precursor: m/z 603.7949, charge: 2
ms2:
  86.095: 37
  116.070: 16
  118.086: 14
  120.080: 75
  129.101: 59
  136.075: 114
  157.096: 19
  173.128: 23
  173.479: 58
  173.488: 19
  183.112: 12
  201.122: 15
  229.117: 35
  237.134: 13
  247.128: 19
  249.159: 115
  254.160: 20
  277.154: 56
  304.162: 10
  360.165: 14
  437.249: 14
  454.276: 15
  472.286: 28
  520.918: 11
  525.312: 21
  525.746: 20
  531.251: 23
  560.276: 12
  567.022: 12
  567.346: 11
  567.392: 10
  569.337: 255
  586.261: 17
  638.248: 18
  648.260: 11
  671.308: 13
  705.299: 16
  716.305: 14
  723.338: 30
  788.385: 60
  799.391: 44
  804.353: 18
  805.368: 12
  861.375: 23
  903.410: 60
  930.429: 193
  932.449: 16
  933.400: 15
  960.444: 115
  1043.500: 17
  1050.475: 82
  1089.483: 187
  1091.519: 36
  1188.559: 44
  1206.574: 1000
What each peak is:
ion	m/z
y1+	118.086
imm. F	120.080
a2+	129.101
b2+	157.096
y2-H2O+	229.117
y2+	247.128
b3+	304.162
y9++	525.746
y7+	788.385
b8+	861.375
y8+	903.410
a9+	932.449
b9+	960.444
y9+	1050.475
b10+	1089.483
precursor+	1206.574
Proposed peptide: GVFDGDRNVEV, probability 99%
Molecular formula: C51H79N15O19
Precursor mass error: +6.3 ppm
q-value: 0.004
Protein match: PH domain leucine-rich repeat-containing protein phosphatase 1 (PHLPP1, O60346)
Stretches of unproven order: G1-V2, G5-N8

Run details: Species: Homo sapiens. The sample: run type: fraction series; strain: SK-N-MC expressing HLA-A*02:01; material: cells; health: Ewing sarcoma; treatment: untreated; extract: HLA class I peptides (bb7.2 immunoprecipitation); fraction: 8. The samples were not digested with a protease. What were the spectra measured on? Orbitrap Fusion.